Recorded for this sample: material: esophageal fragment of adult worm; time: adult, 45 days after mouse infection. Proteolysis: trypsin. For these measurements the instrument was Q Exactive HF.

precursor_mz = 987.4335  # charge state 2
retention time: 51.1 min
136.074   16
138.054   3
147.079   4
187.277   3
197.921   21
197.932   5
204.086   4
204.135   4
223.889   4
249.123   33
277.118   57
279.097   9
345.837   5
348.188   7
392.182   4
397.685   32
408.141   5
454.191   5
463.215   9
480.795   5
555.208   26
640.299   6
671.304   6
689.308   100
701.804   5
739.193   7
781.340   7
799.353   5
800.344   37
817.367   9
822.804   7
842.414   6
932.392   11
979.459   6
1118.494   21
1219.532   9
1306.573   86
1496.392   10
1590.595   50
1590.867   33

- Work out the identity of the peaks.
  204.135 → y(2)
348.188 → y(4)
463.215 → y(5)
689.308 → y(7)
817.367 → y(8)
932.392 → y(9)
1118.494 → y(11)
1219.532 → y(12)
1306.573 → y(13)
277.118 → b(2)
555.208 → b(4)
671.304 → y(7)-H2O
799.353 → y(8)-H2O
800.344 → y(8)-NH3
249.123 → a(2)
279.097 → internal YD
392.182 → internal YDI
408.141 → internal EYD
136.074 → Imm-Y

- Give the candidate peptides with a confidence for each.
  FEYDISTSVDQPEN(deam)GSGK [confident]

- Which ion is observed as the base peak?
  Peak at m/z 689.308, assigned y(7): the last 7 residues (PENGSGK), charge 1+.

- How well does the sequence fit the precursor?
  From the calculated m/z, 987.4342, an error of -0.7 ppm follows.

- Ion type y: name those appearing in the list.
  y2, y4, y5, y7, y8, y9, y11, y12 and y13.

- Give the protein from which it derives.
  Putative rhoptry associated membrane antigen (A0A3Q0KHA7), residues 355 to 372.